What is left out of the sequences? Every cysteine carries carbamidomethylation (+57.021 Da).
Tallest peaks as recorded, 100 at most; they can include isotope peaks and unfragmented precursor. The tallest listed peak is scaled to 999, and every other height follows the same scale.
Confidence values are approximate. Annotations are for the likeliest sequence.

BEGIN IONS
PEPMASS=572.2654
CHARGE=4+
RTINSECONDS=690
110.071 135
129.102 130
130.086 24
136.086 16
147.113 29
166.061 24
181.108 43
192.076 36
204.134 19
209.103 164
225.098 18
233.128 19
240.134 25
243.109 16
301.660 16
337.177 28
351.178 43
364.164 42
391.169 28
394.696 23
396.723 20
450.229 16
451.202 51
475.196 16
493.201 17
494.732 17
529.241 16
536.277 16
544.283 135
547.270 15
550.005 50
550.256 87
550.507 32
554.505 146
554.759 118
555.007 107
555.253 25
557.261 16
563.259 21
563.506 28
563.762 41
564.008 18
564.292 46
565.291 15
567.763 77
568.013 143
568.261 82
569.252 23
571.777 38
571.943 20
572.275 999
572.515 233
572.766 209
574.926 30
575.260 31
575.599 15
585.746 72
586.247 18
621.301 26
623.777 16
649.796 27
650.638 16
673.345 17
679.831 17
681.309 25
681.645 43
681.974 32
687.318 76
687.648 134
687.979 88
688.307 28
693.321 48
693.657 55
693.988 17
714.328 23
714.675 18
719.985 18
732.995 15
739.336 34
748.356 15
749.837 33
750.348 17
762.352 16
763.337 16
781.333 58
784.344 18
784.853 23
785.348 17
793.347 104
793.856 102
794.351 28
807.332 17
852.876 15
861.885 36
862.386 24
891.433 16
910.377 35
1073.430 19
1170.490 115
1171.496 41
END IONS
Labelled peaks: 147.113 -> y1; 204.134 -> y2; 364.164 -> y3; 493.201 -> y4; 621.301 -> y5; 781.333 -> y6; 391.169 -> y6(2+); 910.377 -> y7; 1073.430 -> y8; 1170.490 -> y9; 585.746 -> y9(2+); 649.796 -> y10(2+); 714.328 -> y11(2+); 749.837 -> y12(2+); 793.347 -> y13(2+); 529.241 -> y13(3+); 861.885 -> y14(2+); 574.926 -> y14(3+); 650.638 -> y16(3+); 693.321 -> y17(3+); 554.505 -> y18(4+); 209.103 -> b2; 451.202 -> b4; 564.292 -> b5; 351.178 -> b6(2+); 394.696 -> b7(2+); 494.732 -> b9(2+); 129.102 -> y1-H2O; 130.086 -> y1-NH3; 475.196 -> y4-H2O; 763.337 -> y6-H2O; 784.344 -> y13-H2O(2+); 784.853 -> y13-NH3(2+); 852.876 -> y14-H2O(2+); 547.270 -> b5-NH3; 550.256 -> b10-NH3(2+); 679.831 -> b12-H2O(2+); 181.108 -> a2; 567.763 -> precursor-H2O(4+); 568.013 -> precursor-NH3(4+); 225.098 -> HS internal; 243.109 -> QN internal; 807.332 -> PYECKE internal; 110.071 -> Imm-H; 554.759 -> y18(4+)+i; 555.007 -> y18(4+)+2i; 555.253 -> y18(4+)+3i; 565.291 -> b5+i; 568.261 -> precursor-NH3(4+)+i; 575.260 -> y14(3+)+i; 575.599 -> y14(3+)+2i; 586.247 -> y9(2+)+i; 693.657 -> y17(3+)+i; 693.988 -> y17(3+)+2i; 785.348 -> y13-NH3(2+)+i; 862.386 -> y14(2+)+i; 1171.496 -> y9+i
Matches:
* AHQNIHSAEKPYECKECGK (99%)
Chemical formula: C95H148N30O32S2; Mass error: +0.3 ppm; Intensity explained: 49%; Neutral mass: 2285.032 Da; Order taken from the database: none

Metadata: Recorded for this sample: run type: standard. The fragments were produced by HCD. These are synthetic peptides, not a digest.